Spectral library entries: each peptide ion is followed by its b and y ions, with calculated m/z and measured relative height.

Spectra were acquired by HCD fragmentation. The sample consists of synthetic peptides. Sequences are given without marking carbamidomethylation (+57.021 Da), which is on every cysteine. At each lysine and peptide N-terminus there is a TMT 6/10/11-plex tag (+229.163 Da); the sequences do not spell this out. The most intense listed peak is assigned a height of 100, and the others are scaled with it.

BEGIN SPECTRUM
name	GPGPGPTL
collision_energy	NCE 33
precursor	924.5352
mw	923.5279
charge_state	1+
n	peak_mz	intensity	Ion
1	287.192	47.0	b(1)
2	330.202	18.0	y(3)
3	384.244	10.0	b(2)
4	387.224	7.0	y(4)
5	441.266	85.0	b(3)
6	484.277	64.0	y(5)
7	538.319	7.0	b(4)
8	541.298	16.0	y(6)
9	595.340	51.0	b(5)
10	638.351	100.0	y(7)
11	793.441	23.0	b(7)
END SPECTRUM

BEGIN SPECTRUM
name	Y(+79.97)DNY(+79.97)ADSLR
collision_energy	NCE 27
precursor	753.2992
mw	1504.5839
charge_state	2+
n	peak_mz	intensity	Ion
1	175.119	53.0	y(1)
2	288.203	6.0	y(2)
3	375.235	100.0	y(3)
4	473.200	6.0	b(1)
5	490.262	6.0	y(4)
6	561.299	7.0	y(5)
7	588.227	39.0	b(2)
8	702.270	6.0	b(3)
9	804.329	4.0	y(6)
10	918.372	25.0	y(7)
11	945.299	5.0	b(4)
12	1016.336	6.0	b(5)
13	1033.399	12.0	y(8)
14	1131.363	56.0	b(6)
15	1331.479	6.0	b(8)
END SPECTRUM

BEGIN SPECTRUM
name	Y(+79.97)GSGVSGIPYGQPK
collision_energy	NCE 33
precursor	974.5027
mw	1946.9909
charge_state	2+
n	peak_mz	intensity	Ion
1	376.276	9.0	y(1)
2	473.328	100.0	y(2)
3	530.221	5.0	b(2)
4	601.387	6.0	y(3)
5	617.253	4.0	b(3)
6	658.409	16.0	y(4)
7	674.275	5.0	b(4)
8	773.343	16.0	b(5)
9	821.472	4.0	y(5)
10	860.375	6.0	b(6)
11	917.397	11.0	b(7)
12	918.525	84.0	y(6)
13	1030.481	63.0	b(8)
14	1088.630	5.0	y(8)
15	1127.534	1.0	b(9)
16	1175.662	7.0	y(9)
17	1290.597	4.0	b(10)
18	1347.618	2.0	b(11)
19	1475.677	10.0	b(12)
END SPECTRUM

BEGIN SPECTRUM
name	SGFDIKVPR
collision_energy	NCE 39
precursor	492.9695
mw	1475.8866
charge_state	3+
n	peak_mz	intensity	Ion
1	175.119	20.0	y(1)
2	272.172	20.0	y(2)
3	317.202	6.0	b(1)
4	364.753	4.0	y(4)^2
5	371.240	5.0	y(3)
6	374.224	6.0	b(2)
7	421.295	100.0	y(5)^2
8	478.808	3.0	y(6)^2
9	521.292	7.0	b(3)
10	552.342	2.0	y(7)^2
11	553.834	59.0	b(6)^2
12	580.853	7.0	y(8)^2
13	603.368	17.0	b(7)^2
14	636.319	46.0	b(4)
15	728.498	1.0	y(4)
16	749.403	3.0	b(5)
END SPECTRUM